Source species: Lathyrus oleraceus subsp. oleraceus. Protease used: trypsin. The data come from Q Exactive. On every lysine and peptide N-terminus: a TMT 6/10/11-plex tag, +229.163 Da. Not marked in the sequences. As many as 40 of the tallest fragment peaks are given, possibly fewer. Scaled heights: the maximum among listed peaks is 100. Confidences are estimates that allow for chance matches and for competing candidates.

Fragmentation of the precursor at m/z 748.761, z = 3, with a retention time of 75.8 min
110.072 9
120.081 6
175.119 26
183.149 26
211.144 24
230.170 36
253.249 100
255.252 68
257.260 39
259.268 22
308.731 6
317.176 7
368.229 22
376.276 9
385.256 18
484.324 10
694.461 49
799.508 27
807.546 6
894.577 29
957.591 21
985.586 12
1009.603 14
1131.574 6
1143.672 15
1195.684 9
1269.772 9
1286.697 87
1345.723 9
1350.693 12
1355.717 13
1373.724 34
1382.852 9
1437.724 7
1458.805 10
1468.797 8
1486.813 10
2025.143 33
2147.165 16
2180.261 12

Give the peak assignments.
mz,ion
175.119,y1
230.170,whole tag
368.229,y3-NH3
385.256,y3
484.324,y4
694.461,y6
799.508,b3-CH4SO
807.546,y7
894.577,y8
985.586,b4-CH4SO
1009.603,y9
1195.684,y10
1286.697,b6-CH4SO
1350.693,b6
1373.724,b7-CH4SO
1437.724,b7
1486.813,b8-CH4SO

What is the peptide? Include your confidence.
M[Oxidation]KEWWDSIPIVPIR
Conf.: 99%

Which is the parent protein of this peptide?
Uncharacterized protein (KIW84_032929, A0A9D4XYV0, Pisum sativum), residues 688 to 701.

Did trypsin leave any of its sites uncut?
1, located after K2.

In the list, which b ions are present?
b6 and b7.